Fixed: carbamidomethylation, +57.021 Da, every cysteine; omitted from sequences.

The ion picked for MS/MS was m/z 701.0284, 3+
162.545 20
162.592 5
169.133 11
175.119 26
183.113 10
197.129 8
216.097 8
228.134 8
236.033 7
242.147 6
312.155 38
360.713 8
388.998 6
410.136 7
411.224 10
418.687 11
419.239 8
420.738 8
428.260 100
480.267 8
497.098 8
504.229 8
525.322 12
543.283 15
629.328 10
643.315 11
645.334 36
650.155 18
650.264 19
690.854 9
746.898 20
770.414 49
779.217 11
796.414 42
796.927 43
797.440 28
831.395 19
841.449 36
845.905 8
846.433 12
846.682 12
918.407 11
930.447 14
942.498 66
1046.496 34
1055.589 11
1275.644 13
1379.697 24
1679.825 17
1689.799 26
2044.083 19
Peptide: KACADATLSQITANIDPVGR
ID confidence: fairly confident, 90%
Molecular formula: C87H149N27O31S; Mass error: +0.0 ppm; Backbone bonds with an ion: 8 of 19; Precursor neutral mass: 2100.063 Da
Annotated peaks: 175.12: y1, 183.11: b2-NH3, 312.16: internal DPV, 428.26: y4, 543.28: y5, 770.41: y7, 831.40: b8, 841.45: y8, 942.50: y9, 1046.50: b10, 1055.59: y10

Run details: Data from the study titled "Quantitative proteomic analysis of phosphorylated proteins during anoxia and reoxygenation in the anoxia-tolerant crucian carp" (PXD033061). Taxon: Carassius carassius. Brain tissue lysed, acetone-precipitated, reduced, alkylated and trypsin-digested; phosphopeptides enriched on TiO2; nano-LC C18 50 cm, 180 min gradient; Q Exactive data-dependent top-10 HCD, label-free quantitation. The sample: material: brain; extract: phosphopeptides (TiO2 enrichment). Protein digestion was performed with trypsin. Analysis was carried out on Q Exactive.